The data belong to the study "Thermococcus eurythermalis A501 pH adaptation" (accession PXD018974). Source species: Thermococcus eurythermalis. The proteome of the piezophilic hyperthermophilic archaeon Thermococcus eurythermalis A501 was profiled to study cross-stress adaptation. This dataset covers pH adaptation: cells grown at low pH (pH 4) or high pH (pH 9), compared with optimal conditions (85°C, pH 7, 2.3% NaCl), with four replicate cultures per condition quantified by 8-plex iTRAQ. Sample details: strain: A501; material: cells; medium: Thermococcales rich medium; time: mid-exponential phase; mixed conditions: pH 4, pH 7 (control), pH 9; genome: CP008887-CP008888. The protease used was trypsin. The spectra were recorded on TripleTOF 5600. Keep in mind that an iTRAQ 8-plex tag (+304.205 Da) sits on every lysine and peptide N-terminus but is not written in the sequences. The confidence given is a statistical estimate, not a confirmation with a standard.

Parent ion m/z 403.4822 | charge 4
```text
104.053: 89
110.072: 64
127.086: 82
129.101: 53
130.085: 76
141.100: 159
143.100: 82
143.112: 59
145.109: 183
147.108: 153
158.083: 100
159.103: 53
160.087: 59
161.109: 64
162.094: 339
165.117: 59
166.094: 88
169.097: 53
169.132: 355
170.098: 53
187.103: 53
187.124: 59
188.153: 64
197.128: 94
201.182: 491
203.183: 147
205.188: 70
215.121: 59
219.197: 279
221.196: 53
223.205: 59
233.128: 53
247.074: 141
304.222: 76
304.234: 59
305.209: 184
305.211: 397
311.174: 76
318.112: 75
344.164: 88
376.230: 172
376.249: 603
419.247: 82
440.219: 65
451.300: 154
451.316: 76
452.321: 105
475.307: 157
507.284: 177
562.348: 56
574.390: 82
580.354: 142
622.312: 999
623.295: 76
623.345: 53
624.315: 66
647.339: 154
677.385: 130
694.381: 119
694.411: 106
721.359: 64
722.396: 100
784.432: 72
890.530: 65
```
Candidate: AMDVPVNEK
Confidence in the match: very strong, 99%
Runners-up: none in contention
Mods: only the fixed ones | Calculated mass: 1609.8959 Da | Precursor mass error: +2.3 ppm | Share of listed intensity explained: 34% | Backbone bonds with an ion: 7 of 8 | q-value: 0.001 | From protein: ADP-dependent glucose/glucosamine kinase (glkA, A0A097QU43) | Location: 386-394 | Precursor neutral mass: 1609.900 Da
Assignments:
104.05: immonium M
305.21: tag ion
311.17: internal PVN
376.25: b1
451.32: y1
507.28: b2
562.35: y2-H2O
580.35: y2
622.31: b3
677.39: y3-NH3
694.41: y3
721.36: b4
890.53: y5